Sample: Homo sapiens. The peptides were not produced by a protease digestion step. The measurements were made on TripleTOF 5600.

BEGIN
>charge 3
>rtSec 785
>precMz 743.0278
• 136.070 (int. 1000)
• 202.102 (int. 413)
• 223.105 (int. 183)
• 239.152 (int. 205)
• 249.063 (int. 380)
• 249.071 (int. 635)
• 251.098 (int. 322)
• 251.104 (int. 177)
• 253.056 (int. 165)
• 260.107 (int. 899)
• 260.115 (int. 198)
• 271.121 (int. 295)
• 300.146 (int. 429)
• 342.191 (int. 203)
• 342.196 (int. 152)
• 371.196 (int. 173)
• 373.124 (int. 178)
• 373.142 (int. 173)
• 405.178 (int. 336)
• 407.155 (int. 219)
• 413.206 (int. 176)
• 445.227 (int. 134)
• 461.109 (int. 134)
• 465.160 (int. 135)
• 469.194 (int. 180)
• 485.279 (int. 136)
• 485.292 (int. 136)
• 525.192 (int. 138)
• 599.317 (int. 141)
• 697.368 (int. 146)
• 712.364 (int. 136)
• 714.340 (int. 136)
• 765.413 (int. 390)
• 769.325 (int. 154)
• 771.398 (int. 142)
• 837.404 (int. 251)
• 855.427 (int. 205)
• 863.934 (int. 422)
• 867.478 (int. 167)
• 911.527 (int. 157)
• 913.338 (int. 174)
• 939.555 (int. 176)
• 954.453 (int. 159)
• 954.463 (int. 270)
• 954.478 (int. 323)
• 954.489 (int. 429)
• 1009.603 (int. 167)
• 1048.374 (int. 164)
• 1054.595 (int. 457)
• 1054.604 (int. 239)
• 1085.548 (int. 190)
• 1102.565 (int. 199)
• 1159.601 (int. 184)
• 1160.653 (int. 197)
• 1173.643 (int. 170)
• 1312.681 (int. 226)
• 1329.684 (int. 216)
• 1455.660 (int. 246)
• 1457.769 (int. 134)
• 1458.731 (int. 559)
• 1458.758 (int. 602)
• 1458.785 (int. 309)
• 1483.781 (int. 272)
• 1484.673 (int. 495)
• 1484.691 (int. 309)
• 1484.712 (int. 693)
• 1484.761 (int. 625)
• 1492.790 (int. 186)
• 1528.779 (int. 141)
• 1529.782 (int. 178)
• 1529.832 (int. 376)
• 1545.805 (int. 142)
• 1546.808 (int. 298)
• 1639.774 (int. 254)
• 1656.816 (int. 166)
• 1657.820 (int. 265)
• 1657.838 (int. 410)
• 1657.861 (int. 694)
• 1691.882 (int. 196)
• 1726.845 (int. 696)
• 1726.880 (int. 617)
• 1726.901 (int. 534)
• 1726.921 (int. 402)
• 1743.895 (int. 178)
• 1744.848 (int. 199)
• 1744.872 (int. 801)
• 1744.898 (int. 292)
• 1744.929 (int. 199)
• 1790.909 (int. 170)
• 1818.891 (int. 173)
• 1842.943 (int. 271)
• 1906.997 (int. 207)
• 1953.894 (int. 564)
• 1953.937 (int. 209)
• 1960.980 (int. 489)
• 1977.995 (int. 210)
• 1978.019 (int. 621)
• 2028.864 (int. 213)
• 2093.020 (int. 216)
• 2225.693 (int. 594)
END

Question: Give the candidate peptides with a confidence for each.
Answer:
1. ADLANKRAVDFQEAQSYADD, 0.99

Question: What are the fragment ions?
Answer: 249.071 (y2), 300.146 (b3), 371.196 (b4), 405.178 (int. FQE), 465.160 (y4-H2O), 765.413 (b14²⁺), 769.325 (y7), 863.934 (b16-H2O²⁺), 939.555 (b9), 954.463 (b17²⁺), 1054.595 (b10), 1312.681 (b12-NH3), 1329.684 (b12), 1458.731 (b13), 1529.782 (b14), 1639.774 (b15-H2O), 1657.838 (b15), 1726.845 (b16-H2O), 1744.872 (b16), 1960.980 (b18-H2O)